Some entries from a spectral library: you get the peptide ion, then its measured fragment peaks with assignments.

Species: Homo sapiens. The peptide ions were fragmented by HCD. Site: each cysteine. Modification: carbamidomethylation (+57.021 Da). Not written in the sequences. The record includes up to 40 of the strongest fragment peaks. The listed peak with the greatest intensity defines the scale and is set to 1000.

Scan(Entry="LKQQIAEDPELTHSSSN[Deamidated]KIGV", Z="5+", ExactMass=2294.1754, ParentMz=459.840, msms=[
    (457.236, 1000, "y13+++"),
    (685.351, 894, "y13++"),
    (572.303, 395, "y11++"),
    (742.864, 347, "y14++"),
    (636.823, 274, "y12++"),
    (129.104, 268),
    (173.094, 264),
    (292.203, 255),
    (498.310, 247),
    (792.403, 241, "y8"),
    (515.761, 239, "y10++"),
    (201.089, 238),
    (283.690, 235),
    (227.105, 190),
    (465.237, 148, "y9++"),
    (451.232, 143),
    (481.281, 139, "b4-NH3"),
    (705.370, 134, "y7"),
    (627.822, 129, "y12-H2O++"),
    (532.591, 129),
    (316.117, 112),
    (807.384, 110, "y15++"),
    (227.068, 109),
    (676.346, 107, "y13-H2O++"),
    (396.708, 105, "y8++"),
    (199.110, 104),
    (245.079, 102),
    (369.126, 101),
    (299.064, 101),
    (257.126, 95, "QQ internal"),
    (295.106, 93),
    (618.341, 90, "y6"),
    (413.218, 89),
    (495.582, 89, "y14+++"),
    (239.096, 88),
    (239.117, 85),
    (225.045, 84),
    (929.462, 53, "y9"),
    (110.073, 53, "immonium H"),
    (155.083, 52)
])
Confidence: 0.90

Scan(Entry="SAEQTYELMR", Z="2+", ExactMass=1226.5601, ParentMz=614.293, msms=[
    (812.402, 1000, "y6"),
    (711.354, 688, "y5"),
    (940.462, 585, "y7"),
    (159.077, 567, "b2"),
    (131.082, 475, "a2"),
    (548.289, 425, "y4"),
    (1069.506, 309, "y8"),
    (564.207, 301),
    (419.246, 286, "y3"),
    (175.120, 252, "y1"),
    (240.099, 241, "EQ-H2O internal"),
    (288.121, 204, "b3"),
    (923.443, 203, "y7-NH3"),
    (258.110, 181, "EQ internal"),
    (306.162, 180, "y2"),
    (563.712, 162),
    (136.077, 156, "immonium Y"),
    (786.453, 153),
    (212.104, 140, "QT-H2O internal"),
    (461.730, 135, "y7-H2O++"),
    (305.146, 117),
    (857.493, 107),
    (341.148, 107),
    (922.441, 106),
    (197.130, 105),
    (129.067, 101),
    (1052.504, 101),
    (1051.487, 99, "y8-H2O"),
    (715.416, 98),
    (917.260, 96),
    (928.540, 94),
    (129.103, 90),
    (517.234, 90, "b5"),
    (459.138, 87),
    (147.077, 83),
    (230.115, 82, "QT internal"),
    (780.209, 82),
    (201.089, 81, "AE internal"),
    (1030.352, 76),
    (120.082, 75)
])
Confidence: 0.99

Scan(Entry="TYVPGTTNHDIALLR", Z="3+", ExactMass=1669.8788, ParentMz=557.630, msms=[
    (237.123, 1000, "a2"),
    (654.356, 569, "y12++"),
    (265.118, 564, "b2"),
    (700.435, 127, "y6"),
    (175.119, 127, "y1"),
    (837.493, 116, "y7"),
    (136.076, 108, "immonium Y"),
    (645.847, 103, "y12-NH3++"),
    (605.830, 96, "y11++"),
    (585.408, 92, "y5"),
    (110.072, 86, "immonium H"),
    (951.537, 84, "y8"),
    (645.350, 82, "y12-H2O++"),
    (703.890, 80, "y13++"),
    (472.324, 74, "y4"),
    (1052.584, 58, "y9"),
    (120.081, 56),
    (155.081, 53, "PG internal"),
    (1210.654, 47, "y11"),
    (244.165, 43),
    (101.071, 42),
    (577.320, 39, "y10++"),
    (436.573, 37, "y12+++"),
    (1015.552, 36),
    (256.129, 35, "PGT internal"),
    (515.319, 35),
    (419.249, 35, "y7++"),
    (147.113, 33),
    (192.964, 33),
    (364.187, 32, "b3"),
    (723.305, 31),
    (596.824, 29, "y11-H2O++"),
    (401.287, 28, "y3"),
    (129.102, 27),
    (445.252, 27),
    (362.156, 27),
    (568.314, 26, "y10-H2O++"),
    (219.113, 26),
    (526.798, 25, "y9++"),
    (169.134, 24)
])
Confidence: 0.90

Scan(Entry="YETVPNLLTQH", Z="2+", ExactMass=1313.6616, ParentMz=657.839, msms=[
    (136.076, 1000, "immonium Y"),
    (293.113, 911, "b2"),
    (376.150, 827, "b3-H2O"),
    (822.446, 792, "y7"),
    (265.118, 678, "a2"),
    (325.187, 505, "PNL internal"),
    (394.160, 490, "b3"),
    (385.183, 384, "y3"),
    (156.077, 310, "y1"),
    (212.103, 274, "PN internal"),
    (120.081, 258),
    (438.271, 222, "PNLL internal"),
    (173.128, 198, "TV-CO internal"),
    (498.267, 171, "y4"),
    (521.308, 157),
    (667.376, 151, "PNLLTQ internal"),
    (267.109, 145, "y2-NH3"),
    (411.726, 134, "y7++"),
    (213.087, 128),
    (215.138, 119, "LT internal"),
    (350.135, 114),
    (187.144, 113, "LT-CO internal"),
    (447.223, 112),
    (611.350, 112, "y5"),
    (175.119, 96),
    (129.102, 96),
    (804.435, 92, "y7-H2O"),
    (539.318, 85, "PNLLT internal"),
    (1022.562, 81, "y9"),
    (284.135, 79, "y2"),
    (223.107, 78),
    (155.118, 75),
    (725.394, 71, "y6"),
    (649.364, 69),
    (820.427, 65),
    (802.415, 64),
    (393.249, 61),
    (201.123, 60, "TV internal"),
    (195.076, 58),
    (410.274, 58)
])
Confidence: 0.99

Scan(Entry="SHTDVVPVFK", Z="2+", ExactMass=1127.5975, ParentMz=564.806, msms=[
    (225.098, 1000, "b2"),
    (490.302, 782, "y4"),
    (294.181, 698, "y2"),
    (129.102, 627, "y1-H2O"),
    (639.309, 386, "b6"),
    (147.113, 379, "y1"),
    (120.081, 364, "immonium F"),
    (130.086, 339, "y1-NH3"),
    (540.241, 284, "b5"),
    (904.513, 235, "y8"),
    (197.128, 230, "VP internal"),
    (225.123, 228),
    (621.298, 224, "b6-H2O"),
    (175.119, 223),
    (197.103, 190, "a2"),
    (208.071, 169),
    (316.150, 147, "TDV internal"),
    (441.171, 145, "b4"),
    (110.071, 140, "immonium H"),
    (276.170, 130, "y2-H2O"),
    (169.133, 123, "VP-CO internal"),
    (803.464, 111, "y7"),
    (243.134, 108),
    (344.196, 107, "PVF internal"),
    (133.061, 105),
    (243.170, 100),
    (167.093, 98),
    (555.798, 98, "precursor-H2O++"),
    (521.291, 93, "y9++"),
    (199.180, 88),
    (326.146, 87, "b3"),
    (239.113, 83, "HT internal"),
    (258.144, 78),
    (536.249, 78),
    (415.218, 77, "TDVV internal"),
    (136.076, 77),
    (708.296, 76),
    (173.055, 72),
    (166.061, 72),
    (512.244, 70, "a5")
])
Confidence: 0.99